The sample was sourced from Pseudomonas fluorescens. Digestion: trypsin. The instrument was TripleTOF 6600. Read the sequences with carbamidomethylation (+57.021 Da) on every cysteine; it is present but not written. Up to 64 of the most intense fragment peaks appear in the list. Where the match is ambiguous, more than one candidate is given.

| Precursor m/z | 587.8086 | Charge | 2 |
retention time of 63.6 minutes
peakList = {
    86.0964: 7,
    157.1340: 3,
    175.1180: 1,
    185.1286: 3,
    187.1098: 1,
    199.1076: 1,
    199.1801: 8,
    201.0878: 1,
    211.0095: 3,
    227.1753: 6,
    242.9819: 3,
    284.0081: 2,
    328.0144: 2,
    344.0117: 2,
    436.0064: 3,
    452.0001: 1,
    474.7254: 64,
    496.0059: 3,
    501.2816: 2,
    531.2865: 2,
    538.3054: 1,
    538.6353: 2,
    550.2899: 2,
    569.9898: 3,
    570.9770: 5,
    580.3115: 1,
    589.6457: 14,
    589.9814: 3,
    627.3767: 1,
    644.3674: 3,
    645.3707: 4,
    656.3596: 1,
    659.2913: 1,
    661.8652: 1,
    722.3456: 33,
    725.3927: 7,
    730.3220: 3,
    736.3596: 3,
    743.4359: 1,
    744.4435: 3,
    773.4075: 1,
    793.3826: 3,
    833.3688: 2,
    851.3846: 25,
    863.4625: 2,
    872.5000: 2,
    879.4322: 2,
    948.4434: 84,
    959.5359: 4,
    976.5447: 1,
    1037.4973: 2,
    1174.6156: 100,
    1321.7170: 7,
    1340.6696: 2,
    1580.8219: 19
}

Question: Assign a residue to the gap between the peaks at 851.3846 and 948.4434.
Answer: Subtraction gives 97.0588, which matches the residue mass of proline (P) (97.0528).

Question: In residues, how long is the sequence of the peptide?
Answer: 10 residues long.

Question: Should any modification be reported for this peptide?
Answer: No, none to report.

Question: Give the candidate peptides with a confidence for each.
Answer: LLPEGDEFVR
Estimated probability: 99%

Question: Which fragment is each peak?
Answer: L/I immonium 86.0964; y1 175.1180; a2 199.1801; b2 227.1753; y8²⁺ 474.7254; y4 550.2899; y6 722.3456; b7-H2O 736.3596; y7-H2O 833.3688; y7 851.3846; y8 948.4434; prec 1174.6156